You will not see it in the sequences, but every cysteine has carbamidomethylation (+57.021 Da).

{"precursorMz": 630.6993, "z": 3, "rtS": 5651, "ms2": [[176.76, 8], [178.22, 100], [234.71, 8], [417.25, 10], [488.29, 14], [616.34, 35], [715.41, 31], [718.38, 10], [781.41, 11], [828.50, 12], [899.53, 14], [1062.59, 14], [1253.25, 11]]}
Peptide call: GGPVK[GG]IDPLALVQAIER
Reliability: strong, 90%
Modified residues: a diglycine remnant of ubiquitin on K5
Elemental formula: C84H144N24O25
Intensity explained: 51%
Source protein: E3 ubiquitin-protein ligase TRIP12 (TRIP12, Q14669)
Protein positions: 1284-1300
Protein's organism: Homo sapiens
Measured neutral mass: 1889.076 Da
Residues whose order the peaks leave open: G1-D7, P8-L9, I15-R17
Annotation: 616.34 -> y5+, 715.41 -> y6+, 488.29 -> y4+, 1062.59 -> b10+, 899.53 -> y8+, 828.50 -> y7+, 781.41 -> b7+, 417.25 -> y3+

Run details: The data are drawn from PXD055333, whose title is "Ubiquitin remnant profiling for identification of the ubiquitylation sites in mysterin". Sample origin: Homo sapiens. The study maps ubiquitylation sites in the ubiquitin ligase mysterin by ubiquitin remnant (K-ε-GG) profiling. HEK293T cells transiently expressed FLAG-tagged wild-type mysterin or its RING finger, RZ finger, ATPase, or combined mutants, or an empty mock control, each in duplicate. Experimental condition: strain: HEK293T; material: cells; genotype: mysterin RING finger mutant (H4014N) overexpression; extract: K-ε-GG ubiquitin remnant peptide enrichment. Protease: trypsin. For these measurements the instrument was Orbitrap Fusion Lumos and fragmentation was done by HCD.